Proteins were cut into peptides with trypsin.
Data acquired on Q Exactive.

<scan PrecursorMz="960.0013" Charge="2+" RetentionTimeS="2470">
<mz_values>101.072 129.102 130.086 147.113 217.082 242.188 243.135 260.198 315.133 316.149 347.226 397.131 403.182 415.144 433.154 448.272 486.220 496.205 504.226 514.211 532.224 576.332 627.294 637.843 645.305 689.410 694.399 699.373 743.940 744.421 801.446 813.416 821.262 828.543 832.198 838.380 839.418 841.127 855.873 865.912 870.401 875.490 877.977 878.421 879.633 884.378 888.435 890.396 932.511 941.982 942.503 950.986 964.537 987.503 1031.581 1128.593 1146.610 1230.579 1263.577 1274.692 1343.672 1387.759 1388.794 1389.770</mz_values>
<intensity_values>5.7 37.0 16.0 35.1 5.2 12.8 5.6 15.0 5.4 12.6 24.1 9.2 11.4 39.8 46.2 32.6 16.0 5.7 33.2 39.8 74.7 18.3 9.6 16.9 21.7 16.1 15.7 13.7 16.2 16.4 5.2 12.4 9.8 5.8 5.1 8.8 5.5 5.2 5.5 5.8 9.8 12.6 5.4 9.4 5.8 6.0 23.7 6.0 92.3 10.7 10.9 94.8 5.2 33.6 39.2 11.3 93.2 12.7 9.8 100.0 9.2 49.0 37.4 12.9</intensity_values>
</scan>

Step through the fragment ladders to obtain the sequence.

The precursor m/z of 960.0013 at charge 2+ translates to a neutral mass of 1917.988 Da.

y series read C-terminus first; origin at water plus a proton (19.018):
y1 147.113: +128.095 = K
y2 260.198: +113.085 = L/I
y3 347.226: +87.028 = S
y4 448.272: +101.046 = T
y5 576.332: +128.060 = Q
y6 689.410: +113.078 = L/I
y 875.490: +186.080 = a mass that would fit W, or A + D, or E + G
y 932.511: +57.021 = G
y 1031.581: +99.070 = V
y 1146.610: +115.029 = D
y 1274.692: +128.082 = K
y 1387.759: +113.067 = L/I
Delta (MH+ - last y): 531.24 = an open gap

For the b series, read from the N-terminus and start from a proton (1.007):
b2 217.082: +216.075 = a mass that would fit D + T, or E + S
b4 433.154: +216.072 = a mass that would fit D + T, or E + S
b5 532.224: +99.070 = V
b6 645.305: +113.081 = L/I
b8 888.435: +243.130 = a mass that would fit D + K, or R + S
b9 987.503: +99.068 = V
b 1230.579: +243.076 = a mass that would fit D + Q, or E + N
b 1343.672: +113.093 = L/I

So far the sequence reads <216.075><216.072>VLKDVG<186.080>LQTSLK, with masses in place of the unread parts. Each L may be isoleucine.

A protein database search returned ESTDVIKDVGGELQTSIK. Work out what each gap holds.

216.075: ES, 216.075 by calculation
216.072: TD, 216.075 by calculation
186.080: GE, 186.064 by calculation
Its calculated mass is 1917.990 Da, and the precursor gives 1917.988.

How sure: firm, 99%
Peaks accounted for: immonium Q = 101.07, y_1-H2O = 129.10, y_1-NH3 = 130.09, y_1 = 147.11, b_2 = 217.08, y_2-H2O = 242.19, int. EL = 243.14, y_2 = 260.20, int. TDV = 316.15, y_3 = 347.23, int. STDV = 403.18, b_4-H2O = 415.14, b_4 = 433.15, y_4 = 448.27, b_5-H2O = 514.21, b_5 = 532.22, y_5 = 576.33, b_6-H2O = 627.29, y_12++ = 637.84, b_6 = 645.31, y_6 = 689.41, y_13++ = 694.40, y_14++ = 743.94, y_15++ = 801.45, y_8 = 875.49, b_17-NH3++ = 878.42, b_8 = 888.44, y_9 = 932.51, precursor-H2O++ = 950.99, b_9 = 987.50, y_10 = 1031.58, y_11-H2O = 1128.59, y_11 = 1146.61, b_12 = 1230.58, y_12 = 1274.69, b_13 = 1343.67, y_13 = 1387.76